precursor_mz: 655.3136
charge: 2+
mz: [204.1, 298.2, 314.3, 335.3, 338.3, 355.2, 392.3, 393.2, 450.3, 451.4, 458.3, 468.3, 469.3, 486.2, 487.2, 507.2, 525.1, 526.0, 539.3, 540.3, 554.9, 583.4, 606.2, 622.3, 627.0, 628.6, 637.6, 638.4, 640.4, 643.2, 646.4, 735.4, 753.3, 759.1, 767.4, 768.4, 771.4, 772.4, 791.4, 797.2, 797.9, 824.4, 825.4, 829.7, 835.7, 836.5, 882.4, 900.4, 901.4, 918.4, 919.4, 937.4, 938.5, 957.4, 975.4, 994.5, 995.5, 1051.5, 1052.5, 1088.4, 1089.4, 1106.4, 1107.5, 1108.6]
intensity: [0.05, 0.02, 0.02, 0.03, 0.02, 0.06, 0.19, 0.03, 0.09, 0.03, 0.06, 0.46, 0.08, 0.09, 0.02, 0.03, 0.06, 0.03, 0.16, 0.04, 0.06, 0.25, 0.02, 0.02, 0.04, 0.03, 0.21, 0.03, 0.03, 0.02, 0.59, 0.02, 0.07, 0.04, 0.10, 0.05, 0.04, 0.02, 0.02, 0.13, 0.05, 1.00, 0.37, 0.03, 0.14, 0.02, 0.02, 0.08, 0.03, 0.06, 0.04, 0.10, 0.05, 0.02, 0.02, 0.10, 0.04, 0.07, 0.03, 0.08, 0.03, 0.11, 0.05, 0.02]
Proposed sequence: GSGGGGIGDLFGMGK
Probability: 99%
Monoisotopic mass: 1308.6132 Da; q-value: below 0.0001
Fragment ions: 204.1 y2 | 298.2 b5-H2O | 335.3 y3 | 355.2 b6-H2O | 392.3 y4 | 393.2 y4+i | 468.3 b7-H2O | 486.2 b7 | 487.2 b7+i | 539.3 y5 | 540.3 y5+i | 554.9 y12²⁺ | 583.4 y13²⁺ | 627.0 y14²⁺ | 640.4 b9-H2O | 646.4 precursor-H2O²⁺ | 753.3 b10-H2O | 767.4 y7 | 768.4 y7+i | 771.4 b10 | 772.4 b10+i | 824.4 y8 | 825.4 y8+i | 900.4 b11-H2O | 901.4 b11-H2O+i | 918.4 b11 | 937.4 y9 | 938.5 y9+i | 957.4 b12-H2O | 975.4 b12 | 994.5 y10 | 995.5 y10+i | 1051.5 y11 | 1052.5 y11+i | 1088.4 b13-H2O | 1089.4 b13-H2O+i | 1106.4 b13 | 1107.5 b13+i

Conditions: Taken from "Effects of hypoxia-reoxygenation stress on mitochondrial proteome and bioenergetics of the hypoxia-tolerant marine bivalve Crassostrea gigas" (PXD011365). Material from Magallana gigas was analysed. Sample details: material: gill mitochondria; extract: phosphoprotein-enriched mitochondrial proteins. The protein sample was treated with trypsin for digestion. Low-resolution MS/MS; allow 0.5 m/z on fragment masses.